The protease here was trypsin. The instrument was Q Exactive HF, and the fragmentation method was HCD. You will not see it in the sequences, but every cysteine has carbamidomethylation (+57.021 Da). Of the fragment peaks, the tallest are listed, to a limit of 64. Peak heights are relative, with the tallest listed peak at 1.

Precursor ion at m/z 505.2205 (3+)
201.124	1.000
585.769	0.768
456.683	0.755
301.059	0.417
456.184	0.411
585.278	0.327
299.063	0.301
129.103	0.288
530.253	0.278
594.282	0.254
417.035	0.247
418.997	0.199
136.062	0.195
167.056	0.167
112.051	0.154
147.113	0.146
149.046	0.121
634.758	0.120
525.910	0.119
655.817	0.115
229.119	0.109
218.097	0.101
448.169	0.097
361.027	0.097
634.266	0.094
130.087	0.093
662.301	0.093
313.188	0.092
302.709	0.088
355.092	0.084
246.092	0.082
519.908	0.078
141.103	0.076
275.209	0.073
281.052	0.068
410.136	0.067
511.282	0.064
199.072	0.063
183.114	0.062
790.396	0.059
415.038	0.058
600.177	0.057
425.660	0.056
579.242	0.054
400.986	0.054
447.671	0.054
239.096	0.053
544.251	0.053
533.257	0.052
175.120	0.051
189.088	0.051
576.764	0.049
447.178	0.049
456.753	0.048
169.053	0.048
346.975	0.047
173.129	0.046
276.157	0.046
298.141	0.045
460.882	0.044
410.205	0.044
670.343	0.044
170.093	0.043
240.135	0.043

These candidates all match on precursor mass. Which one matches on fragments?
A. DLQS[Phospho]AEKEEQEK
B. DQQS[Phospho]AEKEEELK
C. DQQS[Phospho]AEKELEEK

A

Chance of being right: 0.99
Identified fragments:
* 147.113 = y1
* 276.157 = y2
* 533.257 = y4
* 662.301 = y5
* 790.396 = y6
* 579.242 = y9(2+)
* 229.119 = b2
* 129.103 = y1-18
* 130.087 = y1-17
* 530.253 = y9-98(2+)
* 594.282 = y10-98(2+)
* 634.266 = y10-18(2+)
* 634.758 = y10-17(2+)
* 201.124 = a2